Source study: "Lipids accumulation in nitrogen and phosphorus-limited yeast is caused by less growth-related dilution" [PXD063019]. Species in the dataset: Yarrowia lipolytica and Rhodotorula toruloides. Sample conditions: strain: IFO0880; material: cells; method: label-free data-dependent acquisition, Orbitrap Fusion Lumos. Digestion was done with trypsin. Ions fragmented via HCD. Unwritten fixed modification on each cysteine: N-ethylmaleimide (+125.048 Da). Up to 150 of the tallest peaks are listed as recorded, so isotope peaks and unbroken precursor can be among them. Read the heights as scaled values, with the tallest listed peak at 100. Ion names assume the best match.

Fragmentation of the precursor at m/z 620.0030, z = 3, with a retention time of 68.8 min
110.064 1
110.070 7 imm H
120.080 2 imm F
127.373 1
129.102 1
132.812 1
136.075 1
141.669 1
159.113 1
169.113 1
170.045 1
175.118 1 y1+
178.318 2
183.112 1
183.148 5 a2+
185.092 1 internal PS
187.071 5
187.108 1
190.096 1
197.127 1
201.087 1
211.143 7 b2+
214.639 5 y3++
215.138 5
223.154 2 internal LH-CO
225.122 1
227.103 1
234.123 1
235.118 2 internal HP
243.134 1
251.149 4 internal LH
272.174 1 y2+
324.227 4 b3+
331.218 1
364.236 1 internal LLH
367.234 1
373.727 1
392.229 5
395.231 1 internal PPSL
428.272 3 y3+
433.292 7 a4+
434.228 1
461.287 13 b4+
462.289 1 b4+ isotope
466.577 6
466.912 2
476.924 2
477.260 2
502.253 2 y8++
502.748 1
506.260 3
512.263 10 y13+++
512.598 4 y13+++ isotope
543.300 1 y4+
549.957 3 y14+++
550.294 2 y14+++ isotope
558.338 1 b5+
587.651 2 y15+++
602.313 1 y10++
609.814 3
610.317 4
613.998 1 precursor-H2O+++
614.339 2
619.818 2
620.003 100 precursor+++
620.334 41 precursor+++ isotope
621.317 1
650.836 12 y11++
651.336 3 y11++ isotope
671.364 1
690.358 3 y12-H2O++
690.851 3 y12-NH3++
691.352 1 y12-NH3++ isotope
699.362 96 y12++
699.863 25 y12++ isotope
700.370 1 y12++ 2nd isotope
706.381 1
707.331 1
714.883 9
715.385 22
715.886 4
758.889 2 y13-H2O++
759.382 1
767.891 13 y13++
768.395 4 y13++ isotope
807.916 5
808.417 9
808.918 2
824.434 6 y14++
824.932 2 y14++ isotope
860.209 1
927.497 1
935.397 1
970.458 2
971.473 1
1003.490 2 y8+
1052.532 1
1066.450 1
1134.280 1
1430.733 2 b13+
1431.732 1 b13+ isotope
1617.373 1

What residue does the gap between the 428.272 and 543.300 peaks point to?
The step is 115.028; aspartate (D) has residue mass 115.027 and matches it.

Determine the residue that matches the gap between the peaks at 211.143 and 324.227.
Observed 113.084, residue mass 113.084, matched to leucine or isoleucine (L/I).

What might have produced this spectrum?
PLLHPPSLPSFEDRPR
Conf.: 99%